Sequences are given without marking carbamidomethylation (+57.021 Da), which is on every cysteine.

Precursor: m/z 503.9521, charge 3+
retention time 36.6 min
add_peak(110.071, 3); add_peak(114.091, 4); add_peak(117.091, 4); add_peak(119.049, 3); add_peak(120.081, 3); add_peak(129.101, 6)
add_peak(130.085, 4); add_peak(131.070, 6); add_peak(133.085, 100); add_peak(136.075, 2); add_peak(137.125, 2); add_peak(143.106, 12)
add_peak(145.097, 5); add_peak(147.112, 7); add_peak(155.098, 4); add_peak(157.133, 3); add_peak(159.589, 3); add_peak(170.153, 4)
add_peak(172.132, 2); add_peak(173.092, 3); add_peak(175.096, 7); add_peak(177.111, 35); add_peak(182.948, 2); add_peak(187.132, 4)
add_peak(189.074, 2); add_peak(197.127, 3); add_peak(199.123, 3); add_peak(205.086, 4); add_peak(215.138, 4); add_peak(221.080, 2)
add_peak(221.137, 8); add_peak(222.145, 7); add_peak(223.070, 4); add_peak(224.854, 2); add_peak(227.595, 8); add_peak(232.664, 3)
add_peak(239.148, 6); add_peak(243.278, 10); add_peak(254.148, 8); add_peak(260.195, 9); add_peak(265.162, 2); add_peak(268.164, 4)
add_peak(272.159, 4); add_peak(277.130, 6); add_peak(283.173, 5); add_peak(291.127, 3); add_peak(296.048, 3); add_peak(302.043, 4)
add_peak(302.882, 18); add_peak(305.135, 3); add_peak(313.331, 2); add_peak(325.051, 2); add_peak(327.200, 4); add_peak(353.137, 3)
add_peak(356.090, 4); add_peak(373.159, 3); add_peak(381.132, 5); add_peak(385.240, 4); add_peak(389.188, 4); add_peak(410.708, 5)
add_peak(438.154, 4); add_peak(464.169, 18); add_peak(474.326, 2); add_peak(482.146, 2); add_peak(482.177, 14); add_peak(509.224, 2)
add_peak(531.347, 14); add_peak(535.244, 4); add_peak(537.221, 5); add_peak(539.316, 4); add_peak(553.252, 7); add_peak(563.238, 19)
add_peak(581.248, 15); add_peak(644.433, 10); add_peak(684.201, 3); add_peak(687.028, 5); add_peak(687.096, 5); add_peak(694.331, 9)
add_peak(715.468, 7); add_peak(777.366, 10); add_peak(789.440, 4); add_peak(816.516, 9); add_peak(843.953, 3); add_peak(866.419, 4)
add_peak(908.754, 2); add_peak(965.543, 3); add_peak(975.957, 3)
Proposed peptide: (+26.02)-HGCTVLTALGTILK - very likely
Modified residues: an acetaldehyde adduct on the N-terminus | Precursor mass error: -2.7 ppm | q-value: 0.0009 | Neutral mass: 1508.834 Da | Residues the ladder does not order: H1-C3, T11-I12
Fragment ions:
- y1+, 147.112
- y2+, 260.195
- y4+, 474.326
- y5+, 531.347
- y6+, 644.433
- y7+, 715.468
- y8+, 816.516
- b3+, 381.132
- b4+, 482.177
- b5+, 581.248
- b5++, 291.127
- b6+, 694.331
- b8+, 866.419
- y1-H2O+, 129.101
- y1-NH3+, 130.085
- b4-H2O+, 464.169
- b5-H2O+, 563.238
- b7-H2O+, 777.366
- b7-H2O++, 389.188
- a3+, 353.137
- a5+, 553.252
- int(LGT-H2O), 254.148
- int(LGT), 272.159
- int(VLTA), 385.240
- imm(H), 110.071

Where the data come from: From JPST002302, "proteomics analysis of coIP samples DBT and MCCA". Sample origin: Mus musculus. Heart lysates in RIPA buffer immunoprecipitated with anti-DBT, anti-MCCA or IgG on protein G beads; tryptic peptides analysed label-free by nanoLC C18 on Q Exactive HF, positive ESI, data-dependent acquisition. Conditions of this sample: genotype: wild type; treatment: anti-DBT antibody pull-down. The proteins had been digested by trypsin. Fragment ions were generated by HCD.